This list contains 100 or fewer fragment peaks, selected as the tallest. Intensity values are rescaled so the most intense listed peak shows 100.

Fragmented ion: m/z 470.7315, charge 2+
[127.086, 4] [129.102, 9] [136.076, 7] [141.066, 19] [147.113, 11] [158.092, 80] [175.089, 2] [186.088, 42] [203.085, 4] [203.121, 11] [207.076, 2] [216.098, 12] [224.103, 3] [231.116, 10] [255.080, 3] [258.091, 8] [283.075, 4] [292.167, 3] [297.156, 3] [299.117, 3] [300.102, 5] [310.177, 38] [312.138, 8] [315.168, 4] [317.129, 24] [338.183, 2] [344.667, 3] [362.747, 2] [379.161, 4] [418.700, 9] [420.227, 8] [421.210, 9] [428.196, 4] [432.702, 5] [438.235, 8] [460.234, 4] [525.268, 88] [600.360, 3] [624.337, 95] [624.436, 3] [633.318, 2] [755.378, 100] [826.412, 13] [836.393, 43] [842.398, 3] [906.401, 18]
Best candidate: NAMVSQYK (0.99)
Calculated mass: 939.4484 Da | Share of listed intensity explained: 79% | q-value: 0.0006 | Stretches of unproven order: none
Fragment annotation:
147.113 y1
310.177 y2
438.235 y3
525.268 y4
624.337 y5
755.378 y6
826.412 y7
186.088 b2
317.129 b3
129.102 y1-H2O
292.167 y2-H2O
420.227 y3-H2O
421.210 y3-NH3
299.117 b3-H2O
300.102 b3-NH3
158.092 a2
175.089 internal AM-CO
203.085 internal AM
203.121 internal MV-CO
216.098 internal SQ
231.116 internal MV
297.156 internal VSQ-H2O
315.168 internal VSQ
379.161 internal SQY
136.076 imm Y

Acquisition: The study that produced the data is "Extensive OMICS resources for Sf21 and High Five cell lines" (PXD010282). Organisms in this study: Spodoptera frugiperda and Trichoplusia ni. Recorded for this sample: strain: High Five; material: cells; extract: tryptic peptides, high pH reversed-phase prefractionated; method: MaxQuant Andromeda peak list, HCD FTMS. The proteins had been digested by trypsin. Fragment m/z values are singly charged equivalents where a charge could be assigned, and as recorded otherwise.